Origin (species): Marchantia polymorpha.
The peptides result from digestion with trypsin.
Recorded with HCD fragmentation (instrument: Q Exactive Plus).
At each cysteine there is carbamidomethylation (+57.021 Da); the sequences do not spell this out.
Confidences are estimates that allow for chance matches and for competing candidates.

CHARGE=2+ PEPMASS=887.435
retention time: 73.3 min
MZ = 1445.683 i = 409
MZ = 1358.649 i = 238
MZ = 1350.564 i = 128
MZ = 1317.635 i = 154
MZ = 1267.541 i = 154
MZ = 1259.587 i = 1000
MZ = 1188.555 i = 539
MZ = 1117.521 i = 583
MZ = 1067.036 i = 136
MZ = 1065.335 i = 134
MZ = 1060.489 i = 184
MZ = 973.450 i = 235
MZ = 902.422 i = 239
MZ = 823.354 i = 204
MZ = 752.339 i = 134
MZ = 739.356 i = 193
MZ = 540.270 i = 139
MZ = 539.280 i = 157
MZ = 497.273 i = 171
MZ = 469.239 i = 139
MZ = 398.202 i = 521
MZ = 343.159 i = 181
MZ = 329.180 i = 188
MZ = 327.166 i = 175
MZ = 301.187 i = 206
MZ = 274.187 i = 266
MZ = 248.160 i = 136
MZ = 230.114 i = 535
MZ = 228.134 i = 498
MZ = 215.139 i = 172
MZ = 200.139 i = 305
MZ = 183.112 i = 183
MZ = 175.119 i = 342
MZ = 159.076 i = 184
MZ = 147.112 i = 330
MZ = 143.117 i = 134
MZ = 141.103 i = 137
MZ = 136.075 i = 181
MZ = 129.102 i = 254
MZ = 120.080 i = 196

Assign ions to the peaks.
imm. F (120.080), y1-H2O (129.102), imm. Y (136.075), y1 (147.112), b2 (159.076), int(GAV) (228.134), b3 (230.114), y2 (248.160), a4 (301.187), b4 (329.180), b5-H2O (398.202), b6-H2O (497.273), y5 (539.280), y7 (739.356), y8 (902.422), y9 (973.450), y10 (1060.489), y11 (1117.521), y12 (1188.555), y13 (1259.587), y14 (1358.649), y15 (1445.683)

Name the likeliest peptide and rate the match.
TGAVSVAAGSAYAEFGSTK (confident)

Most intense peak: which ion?
The annotation at m/z 1259.587 is y13, which stands for the last 13 residues (AAGSAYAEFGSTK), charge 1+.

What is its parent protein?
Uncharacterized protein (AXG93_1160s1160, A0A176VLI4), residues 32 to 50.